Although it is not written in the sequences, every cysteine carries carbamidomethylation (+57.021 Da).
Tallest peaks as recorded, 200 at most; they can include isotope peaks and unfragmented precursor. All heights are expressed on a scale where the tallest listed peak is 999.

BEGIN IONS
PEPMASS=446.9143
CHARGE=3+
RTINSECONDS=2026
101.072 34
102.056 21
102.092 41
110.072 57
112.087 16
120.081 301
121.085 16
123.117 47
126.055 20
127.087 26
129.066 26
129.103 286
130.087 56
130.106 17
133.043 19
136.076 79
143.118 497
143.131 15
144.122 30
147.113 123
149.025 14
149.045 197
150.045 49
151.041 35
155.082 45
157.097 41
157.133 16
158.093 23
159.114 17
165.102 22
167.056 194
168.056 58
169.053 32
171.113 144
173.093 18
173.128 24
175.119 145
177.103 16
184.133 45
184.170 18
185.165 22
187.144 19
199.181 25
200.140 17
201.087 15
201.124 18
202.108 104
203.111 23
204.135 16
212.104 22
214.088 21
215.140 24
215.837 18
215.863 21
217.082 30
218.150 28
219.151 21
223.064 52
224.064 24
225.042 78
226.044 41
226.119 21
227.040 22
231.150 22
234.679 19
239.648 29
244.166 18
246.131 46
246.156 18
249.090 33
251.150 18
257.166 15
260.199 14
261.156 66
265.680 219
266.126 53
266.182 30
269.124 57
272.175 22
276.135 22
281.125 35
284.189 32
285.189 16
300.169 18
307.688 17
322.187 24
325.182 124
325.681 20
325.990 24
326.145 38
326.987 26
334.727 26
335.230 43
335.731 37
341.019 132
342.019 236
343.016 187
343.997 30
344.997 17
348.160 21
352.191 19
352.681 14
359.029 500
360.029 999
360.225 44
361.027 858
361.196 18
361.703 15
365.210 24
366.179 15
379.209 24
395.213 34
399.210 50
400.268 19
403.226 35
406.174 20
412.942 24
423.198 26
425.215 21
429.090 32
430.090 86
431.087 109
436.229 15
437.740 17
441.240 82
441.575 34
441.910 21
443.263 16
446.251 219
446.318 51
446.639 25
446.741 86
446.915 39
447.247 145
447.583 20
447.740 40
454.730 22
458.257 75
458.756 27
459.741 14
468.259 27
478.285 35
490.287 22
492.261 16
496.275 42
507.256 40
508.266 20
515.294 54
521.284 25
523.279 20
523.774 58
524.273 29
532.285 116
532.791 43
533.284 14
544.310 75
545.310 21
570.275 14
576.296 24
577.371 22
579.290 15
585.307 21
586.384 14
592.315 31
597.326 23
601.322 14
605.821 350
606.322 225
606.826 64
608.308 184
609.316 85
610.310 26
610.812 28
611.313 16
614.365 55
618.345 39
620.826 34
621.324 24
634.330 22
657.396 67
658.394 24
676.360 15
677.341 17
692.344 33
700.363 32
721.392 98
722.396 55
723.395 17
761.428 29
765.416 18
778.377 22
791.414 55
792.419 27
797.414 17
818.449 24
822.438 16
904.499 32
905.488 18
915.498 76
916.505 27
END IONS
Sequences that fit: {"KFQQLTDRFR": "90%"}
Elemental formula: C60H95N19O16
Calculated mass: 1337.7204 Da
Error: +0.5 ppm
Matched intensity: 15%
Backbone bonds with an ion: 6 of 9
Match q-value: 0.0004
Source protein: ZNF598/HEL2 PAH domain-containing protein (Esi_0638_0005, D7G5E7)
Position in protein: 808-817
Stretches of unproven order: F2-Q3, L5-D7
Fragment matches:
101.072	immonium Q
112.087	immonium R-NH3
120.081	immonium F
121.085	immonium F+i
158.093	y1-NH3
175.119	y1
239.648	y3²⁺
322.187	y2
441.240	precursor-NH3³⁺
441.575	precursor-NH3³⁺+i
441.910	precursor-NH3³⁺+2i
446.915	precursor³⁺
459.741	y7-NH3²⁺
468.259	y7²⁺
478.285	y3
523.279	y8-H2O²⁺
523.774	y8-NH3²⁺
524.273	y8-NH3²⁺+i
532.285	b4
533.284	b4+i
576.296	y4-NH3
605.821	y9²⁺
606.322	y9²⁺+i
606.826	y9²⁺+2i
676.360	y5-H2O
677.341	y5-NH3
Probably mixed in: GLITM(+15.99)VNK, charge 2, m/z 446.25; its peaks: y1 147.113, b2 171.113, y2 261.156, y3 360.225, y4 507.256, y5 608.308, y6 721.392

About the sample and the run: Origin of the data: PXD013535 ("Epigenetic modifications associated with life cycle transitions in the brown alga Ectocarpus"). Species of origin: Ectocarpus siliculosus. The sample: strain: Ec32; material: histones from isolated nuclei; extract: acid-extracted histones, SDS-PAGE gel band, protease digest. The proteins were cleaved with trypsin. The mass spectrometer used was Q Exactive HF-X, with HCD as the fragmentation method.